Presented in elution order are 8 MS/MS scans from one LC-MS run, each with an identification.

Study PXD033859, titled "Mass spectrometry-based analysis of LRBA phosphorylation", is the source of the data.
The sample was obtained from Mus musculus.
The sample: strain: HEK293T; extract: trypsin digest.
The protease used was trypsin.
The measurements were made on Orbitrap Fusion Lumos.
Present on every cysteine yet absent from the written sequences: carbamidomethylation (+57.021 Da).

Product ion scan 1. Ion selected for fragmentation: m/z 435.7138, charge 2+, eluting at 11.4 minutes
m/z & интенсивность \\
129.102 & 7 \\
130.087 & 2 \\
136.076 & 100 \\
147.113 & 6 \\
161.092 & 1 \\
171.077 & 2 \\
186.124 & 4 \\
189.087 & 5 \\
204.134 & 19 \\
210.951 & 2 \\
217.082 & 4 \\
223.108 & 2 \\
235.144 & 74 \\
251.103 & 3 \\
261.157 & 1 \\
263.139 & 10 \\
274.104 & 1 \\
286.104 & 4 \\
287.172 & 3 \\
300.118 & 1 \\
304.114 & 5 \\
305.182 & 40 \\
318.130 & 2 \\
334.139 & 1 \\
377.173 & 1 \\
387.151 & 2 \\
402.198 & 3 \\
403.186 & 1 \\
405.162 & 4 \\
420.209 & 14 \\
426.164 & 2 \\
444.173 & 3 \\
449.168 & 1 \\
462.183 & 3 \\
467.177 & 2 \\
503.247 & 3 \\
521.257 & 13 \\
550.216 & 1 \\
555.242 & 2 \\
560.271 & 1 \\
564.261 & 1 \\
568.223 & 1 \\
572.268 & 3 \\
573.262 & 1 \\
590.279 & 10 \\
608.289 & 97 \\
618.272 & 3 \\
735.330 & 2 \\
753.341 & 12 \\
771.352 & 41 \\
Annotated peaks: 136.076 Imm-Y, 608.289 y6, 235.144 a2, 771.352 y7, 305.182 y3, 204.134 y2, 420.209 y4, 521.257 y5, 753.341 y7-H2O, 263.139 b2, 590.279 y6-H2O, 129.102 y1-H2O, 147.113 y1, 304.114 internal STD, 189.087 internal ST, 217.082 internal TD, 405.162 internal STDT, 286.104 internal STD-H2O, 186.124 y2-H2O, 251.103 internal YS, 503.247 y5-H2O, 402.198 y4-H2O, 287.172 y3-H2O, 171.077 internal ST-H2O, 130.087 y1-NH3, 223.108 internal YS-CO, 467.177 internal YSTD, 318.130 internal TDT, 300.118 internal TDT-H2O, 161.092 internal ST-CO, 377.173 y7-H2O²⁺, 403.186 y4-NH3, 274.104 internal DTG
Candidates: {"VYSTDTGK": "99%"}
Mods: none

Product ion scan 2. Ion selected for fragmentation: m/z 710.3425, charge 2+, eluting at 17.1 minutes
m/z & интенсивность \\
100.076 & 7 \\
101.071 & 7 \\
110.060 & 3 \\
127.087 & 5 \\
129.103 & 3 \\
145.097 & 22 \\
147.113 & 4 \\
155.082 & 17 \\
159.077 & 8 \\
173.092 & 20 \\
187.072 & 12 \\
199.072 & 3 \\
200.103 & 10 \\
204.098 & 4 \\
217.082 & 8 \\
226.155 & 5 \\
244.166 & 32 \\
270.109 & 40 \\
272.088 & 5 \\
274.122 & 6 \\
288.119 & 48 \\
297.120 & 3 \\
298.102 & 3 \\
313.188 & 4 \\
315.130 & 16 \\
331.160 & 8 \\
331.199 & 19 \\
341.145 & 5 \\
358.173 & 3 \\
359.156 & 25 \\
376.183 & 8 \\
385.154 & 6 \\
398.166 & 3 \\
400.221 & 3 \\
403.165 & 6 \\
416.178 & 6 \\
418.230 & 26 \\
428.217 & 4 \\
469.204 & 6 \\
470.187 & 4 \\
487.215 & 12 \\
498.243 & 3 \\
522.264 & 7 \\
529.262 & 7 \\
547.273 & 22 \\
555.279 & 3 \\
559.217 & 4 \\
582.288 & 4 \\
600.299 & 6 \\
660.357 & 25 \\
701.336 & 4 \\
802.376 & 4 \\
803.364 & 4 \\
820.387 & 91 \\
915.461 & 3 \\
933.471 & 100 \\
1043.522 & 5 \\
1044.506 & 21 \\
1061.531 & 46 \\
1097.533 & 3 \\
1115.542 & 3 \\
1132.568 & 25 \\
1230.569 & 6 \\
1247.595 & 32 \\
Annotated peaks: 933.471 y8, 820.387 y7, 288.119 b3, 1061.531 y9, 270.109 b3-H2O, 244.166 y2, 1247.595 y11, 418.230 y4, 660.357 y6, 1132.568 y10, 359.156 b4, 547.273 y5, 145.097 a2, 1044.506 y9-NH3, 173.092 b2, 331.199 y3, 155.082 b2-H2O, 315.130 internal DAQ, 487.215 b5, 187.072 internal DA, 200.103 internal AQ, 331.160 a4, 159.077 internal DA-CO, 217.082 internal TD, 522.264 y9-H2O²⁺, 529.262 y5-H2O, 101.071 Imm-Q, 385.154 internal CLE-H2O, 274.122 internal LC, 469.204 b5-H2O, 1230.569 y11-NH3, 600.299 b6, 416.178 internal TDAQ, 403.165 internal CLE, 226.155 y2-H2O, 341.145 b4-H2O, 1043.522 y9-H2O, 802.376 y7-H2O, 470.187 b5-NH3, 582.288 b6-H2O, 147.113 y1, 701.336 parent-H2O²⁺, 803.364 y7-NH3, 313.188 y3-H2O, 428.217 internal DAQL, 400.221 y4-H2O, 1115.542 y10-NH3, 199.072 internal TD-H2O, 915.461 y8-H2O, 129.103 y1-H2O
Candidates: {"ATDAQLCLESSPK": "99%"}
Mods: only the fixed ones

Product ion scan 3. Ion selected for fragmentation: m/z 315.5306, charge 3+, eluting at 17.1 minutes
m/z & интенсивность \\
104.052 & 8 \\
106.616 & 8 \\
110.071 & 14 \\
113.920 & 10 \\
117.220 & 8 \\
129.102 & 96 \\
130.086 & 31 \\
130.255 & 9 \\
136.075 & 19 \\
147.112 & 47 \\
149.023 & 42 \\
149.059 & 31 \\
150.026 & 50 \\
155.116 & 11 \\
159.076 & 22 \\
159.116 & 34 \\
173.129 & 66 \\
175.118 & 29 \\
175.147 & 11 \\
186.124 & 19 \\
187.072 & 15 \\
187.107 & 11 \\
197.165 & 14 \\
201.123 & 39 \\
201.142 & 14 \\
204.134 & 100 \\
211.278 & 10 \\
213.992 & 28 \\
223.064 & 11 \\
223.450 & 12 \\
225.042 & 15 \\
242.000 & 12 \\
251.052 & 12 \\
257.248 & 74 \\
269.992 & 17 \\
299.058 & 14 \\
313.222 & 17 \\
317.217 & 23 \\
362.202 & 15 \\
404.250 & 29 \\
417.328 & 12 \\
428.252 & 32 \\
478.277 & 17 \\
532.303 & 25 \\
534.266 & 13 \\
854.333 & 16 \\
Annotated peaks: 204.134 y2, 129.102 y1-H2O, 147.112 y1, 159.116 y3²⁺, 428.252 b4, 130.086 y1-NH3, 404.250 y4, 317.217 y3, 186.124 y2-H2O, 313.222 b3, 187.107 y2-NH3
Candidates: {"KLADISLGK": "99%"}
Mods: none

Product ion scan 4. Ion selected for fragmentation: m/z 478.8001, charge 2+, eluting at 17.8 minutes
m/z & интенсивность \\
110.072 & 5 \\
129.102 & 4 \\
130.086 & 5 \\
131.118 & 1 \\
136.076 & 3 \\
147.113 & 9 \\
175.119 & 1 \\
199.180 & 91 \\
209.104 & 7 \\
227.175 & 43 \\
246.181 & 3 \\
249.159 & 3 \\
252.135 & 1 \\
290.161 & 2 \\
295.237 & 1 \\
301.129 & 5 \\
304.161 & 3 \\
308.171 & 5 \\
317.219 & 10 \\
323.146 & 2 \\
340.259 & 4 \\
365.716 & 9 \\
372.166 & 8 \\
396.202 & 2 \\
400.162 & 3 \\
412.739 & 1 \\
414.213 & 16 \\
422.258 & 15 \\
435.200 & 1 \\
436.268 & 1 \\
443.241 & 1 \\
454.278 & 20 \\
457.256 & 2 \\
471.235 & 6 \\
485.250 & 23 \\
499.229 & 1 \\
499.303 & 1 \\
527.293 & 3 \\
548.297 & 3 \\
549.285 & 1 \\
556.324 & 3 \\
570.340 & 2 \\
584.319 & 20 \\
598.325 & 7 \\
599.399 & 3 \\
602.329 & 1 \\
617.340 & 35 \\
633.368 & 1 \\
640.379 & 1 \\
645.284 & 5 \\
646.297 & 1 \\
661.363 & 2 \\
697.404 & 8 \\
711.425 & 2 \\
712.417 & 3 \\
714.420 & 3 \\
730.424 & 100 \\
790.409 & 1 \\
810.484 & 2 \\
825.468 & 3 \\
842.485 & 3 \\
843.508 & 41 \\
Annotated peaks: 730.424 y6, 199.180 a2, 227.175 b2, 843.508 y7, 617.340 y5, 485.250 internal LYHA, 454.278 y4, 414.213 internal LYH, 422.258 y7²⁺, 317.219 y3, 147.113 y1, 365.716 y6²⁺, 372.166 internal YHA, 209.104 internal HA, 471.235 internal YHAV, 110.072 Imm-H, 308.171 internal HAV, 130.086 y1-NH3, 301.129 internal YH, 129.102 y1-H2O, 340.259 b3, 246.181 y2, 136.076 Imm-Y, 527.293 internal LLYH, 711.425 b6, 810.484 b7, 436.268 y4-H2O, 640.379 b5
Candidates: {"ILLYHAVK": "99%"}
Mods: none

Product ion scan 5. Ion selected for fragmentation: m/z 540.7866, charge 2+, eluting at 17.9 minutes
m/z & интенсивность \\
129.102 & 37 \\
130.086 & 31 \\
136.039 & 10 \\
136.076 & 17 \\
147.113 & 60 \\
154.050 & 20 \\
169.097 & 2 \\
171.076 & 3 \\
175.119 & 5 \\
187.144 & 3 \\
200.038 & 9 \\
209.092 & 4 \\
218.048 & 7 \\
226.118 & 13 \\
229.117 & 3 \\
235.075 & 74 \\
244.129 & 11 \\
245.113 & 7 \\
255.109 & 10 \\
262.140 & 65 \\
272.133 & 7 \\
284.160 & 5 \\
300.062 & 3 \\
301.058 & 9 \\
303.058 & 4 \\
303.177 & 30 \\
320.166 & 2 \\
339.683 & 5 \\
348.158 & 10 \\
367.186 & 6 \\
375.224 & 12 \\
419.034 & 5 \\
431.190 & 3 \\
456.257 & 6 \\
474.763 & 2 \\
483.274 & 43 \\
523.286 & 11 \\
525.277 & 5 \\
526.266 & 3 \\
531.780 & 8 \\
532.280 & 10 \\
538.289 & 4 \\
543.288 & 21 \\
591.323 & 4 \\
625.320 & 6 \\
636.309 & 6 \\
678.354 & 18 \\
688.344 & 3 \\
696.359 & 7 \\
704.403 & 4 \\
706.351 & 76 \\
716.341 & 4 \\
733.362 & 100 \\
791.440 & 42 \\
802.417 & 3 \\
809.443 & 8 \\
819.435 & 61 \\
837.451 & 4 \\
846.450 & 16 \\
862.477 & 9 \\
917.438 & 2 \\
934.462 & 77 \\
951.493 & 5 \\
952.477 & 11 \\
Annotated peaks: 934.462 b8, 706.351 b6, 262.140 y2, 819.435 b7, 147.113 y1, 791.440 a7, 129.102 y1-H2O, 130.086 y1-NH3, 543.288 b5, 678.354 a6, 136.076 Imm-Y, 375.224 y3, 244.129 y2-H2O, 532.280 parent-NH3²⁺, 531.780 parent-H2O²⁺, 245.113 y2-NH3, 456.257 b4, 625.320 y5, 525.277 b5-H2O, 538.289 y4, 229.117 internal ID, 688.344 b6-H2O, 526.266 b5-NH3, 917.438 b8-NH3
Candidates: {"ELGRSYIDK": "99%"}
Mods: none

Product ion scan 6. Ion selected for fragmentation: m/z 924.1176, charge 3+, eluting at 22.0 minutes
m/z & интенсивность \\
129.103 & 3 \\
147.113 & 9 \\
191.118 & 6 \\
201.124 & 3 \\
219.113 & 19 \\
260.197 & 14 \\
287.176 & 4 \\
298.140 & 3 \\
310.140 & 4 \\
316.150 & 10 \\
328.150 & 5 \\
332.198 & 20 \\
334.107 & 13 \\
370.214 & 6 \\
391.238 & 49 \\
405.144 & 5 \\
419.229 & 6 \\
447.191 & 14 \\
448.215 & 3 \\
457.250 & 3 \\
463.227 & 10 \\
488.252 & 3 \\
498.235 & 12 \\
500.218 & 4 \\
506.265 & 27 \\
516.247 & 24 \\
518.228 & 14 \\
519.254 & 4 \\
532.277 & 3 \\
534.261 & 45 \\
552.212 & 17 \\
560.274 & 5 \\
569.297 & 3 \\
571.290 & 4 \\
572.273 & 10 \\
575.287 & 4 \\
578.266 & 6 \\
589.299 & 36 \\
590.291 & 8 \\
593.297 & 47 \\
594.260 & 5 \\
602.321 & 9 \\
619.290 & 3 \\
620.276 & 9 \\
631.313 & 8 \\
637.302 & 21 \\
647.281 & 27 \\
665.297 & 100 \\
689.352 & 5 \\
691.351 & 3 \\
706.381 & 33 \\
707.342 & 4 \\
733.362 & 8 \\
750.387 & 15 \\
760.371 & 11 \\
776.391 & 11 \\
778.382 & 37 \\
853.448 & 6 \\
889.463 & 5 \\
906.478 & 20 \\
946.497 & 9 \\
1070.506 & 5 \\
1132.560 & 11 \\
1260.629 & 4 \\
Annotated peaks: 776.391 y8, 1132.560 y12, 572.273 y6-H2O, 946.497 y10, 590.291 y6, 1070.506 b11, 689.352 y7, 519.254 y5, 1260.629 y13, 448.215 y4, 201.124 a2
Candidates: {"VEGSPTEEAGLPTELQGEGLSVAASEGR": "85%", "none of these": "15%"}
Mods: none

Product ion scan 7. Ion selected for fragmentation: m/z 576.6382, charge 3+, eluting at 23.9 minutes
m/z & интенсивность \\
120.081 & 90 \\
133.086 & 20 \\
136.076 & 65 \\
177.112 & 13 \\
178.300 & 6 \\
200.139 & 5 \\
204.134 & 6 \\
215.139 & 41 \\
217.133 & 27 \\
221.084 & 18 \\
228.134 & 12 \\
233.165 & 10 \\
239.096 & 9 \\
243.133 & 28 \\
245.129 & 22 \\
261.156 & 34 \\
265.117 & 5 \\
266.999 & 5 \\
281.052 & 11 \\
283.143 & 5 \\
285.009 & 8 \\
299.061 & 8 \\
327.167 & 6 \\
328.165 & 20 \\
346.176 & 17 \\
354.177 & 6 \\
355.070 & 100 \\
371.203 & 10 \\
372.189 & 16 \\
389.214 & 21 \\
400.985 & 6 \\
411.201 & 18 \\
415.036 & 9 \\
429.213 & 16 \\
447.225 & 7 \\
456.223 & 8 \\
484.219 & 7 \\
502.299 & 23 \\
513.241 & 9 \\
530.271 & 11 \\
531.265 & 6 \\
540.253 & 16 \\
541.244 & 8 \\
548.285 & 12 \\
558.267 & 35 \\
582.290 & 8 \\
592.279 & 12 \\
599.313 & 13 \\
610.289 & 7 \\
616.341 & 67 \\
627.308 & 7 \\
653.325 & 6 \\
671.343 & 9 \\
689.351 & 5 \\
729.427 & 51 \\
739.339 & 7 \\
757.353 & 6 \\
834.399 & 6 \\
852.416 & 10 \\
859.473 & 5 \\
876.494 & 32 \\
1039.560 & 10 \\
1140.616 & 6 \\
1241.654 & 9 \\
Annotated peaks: 120.081 Imm-F, 616.341 y6, 136.076 Imm-Y, 729.427 y7, 215.139 a2, 261.156 y3, 876.494 y8, 243.133 b2, 217.133 internal PF-CO, 502.299 y5, 245.129 internal PF, 389.214 y4, 328.165 internal PFT-H2O, 346.176 internal PFT, 372.189 y4-NH3, 599.313 y6-NH3, 228.134 internal LN, 371.203 y4-H2O, 1039.560 y9, 852.416 b7, 671.343 b6-H2O, 1241.654 y11, 610.289 internal PFTTY, 447.225 internal PFTT, 757.353 internal PFTTYF, 834.399 b7-H2O, 1140.616 y10, 204.134 y2, 265.117 internal TY, 859.473 y8-NH3, 200.139 internal LN-CO, 689.351 b6
Candidates: {"IEPFTTYFLNLQGGK": "99%"}
Mods: none

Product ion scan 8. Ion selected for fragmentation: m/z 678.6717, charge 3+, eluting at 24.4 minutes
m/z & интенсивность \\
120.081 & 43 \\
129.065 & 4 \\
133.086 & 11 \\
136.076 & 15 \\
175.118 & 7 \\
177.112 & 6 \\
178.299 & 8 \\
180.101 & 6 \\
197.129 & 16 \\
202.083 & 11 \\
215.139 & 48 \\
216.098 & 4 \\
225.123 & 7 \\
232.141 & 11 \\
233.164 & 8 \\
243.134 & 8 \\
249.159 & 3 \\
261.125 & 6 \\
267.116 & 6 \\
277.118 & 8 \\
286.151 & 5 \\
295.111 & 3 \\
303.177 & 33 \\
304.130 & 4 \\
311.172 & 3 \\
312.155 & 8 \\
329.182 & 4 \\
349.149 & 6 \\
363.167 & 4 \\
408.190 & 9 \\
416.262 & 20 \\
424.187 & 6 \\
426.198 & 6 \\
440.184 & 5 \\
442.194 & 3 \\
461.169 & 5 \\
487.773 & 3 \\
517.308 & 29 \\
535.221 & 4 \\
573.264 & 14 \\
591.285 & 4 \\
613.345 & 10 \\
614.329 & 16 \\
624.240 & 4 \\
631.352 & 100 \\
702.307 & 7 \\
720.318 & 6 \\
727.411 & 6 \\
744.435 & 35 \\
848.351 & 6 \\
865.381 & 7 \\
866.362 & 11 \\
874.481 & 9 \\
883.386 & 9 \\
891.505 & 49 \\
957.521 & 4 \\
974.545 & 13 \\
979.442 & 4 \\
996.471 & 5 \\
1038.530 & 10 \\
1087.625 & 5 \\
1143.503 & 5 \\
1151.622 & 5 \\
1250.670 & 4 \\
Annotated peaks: 631.352 y6, 891.505 y8, 215.139 a2, 120.081 Imm-F, 744.435 y7, 303.177 y3, 517.308 y5, 416.262 y4, 614.329 y6-NH3, 136.076 Imm-Y, 573.264 b5-H2O, 974.545 y9-CH4SO, 232.141 y2, 202.083 internal SN, 866.362 b7-NH3, 613.345 y6-H2O, 1038.530 y9, 874.481 y8-NH3, 883.386 b7, 243.134 b2, 312.155 b3-H2O, 277.118 internal FE, 702.307 b6-H2O, 175.118 y1, 225.123 b2-H2O, 865.381 b7-H2O, 424.187 internal YLM(+15.99), 727.411 y7-NH3, 720.318 b6, 267.116 internal M(+15.99)F-CO, 426.198 b4-H2O, 261.125 internal LM(+15.99), 349.149 internal SNF, 1151.622 y10, 286.151 y3-NH3, 1087.625 y10-CH4SO, 440.184 internal FEY, 996.471 b8, 1143.503 b9, 216.098 internal NT, 329.182 internal LNT, 129.065 internal AG, 979.442 b8-NH3, 311.172 internal LNT-H2O, 295.111 internal M(+15.99)F
Candidates: {"EISNFEYLM(+15.99)FLNTIAGR": "99%"}
Mods: oxidation on M9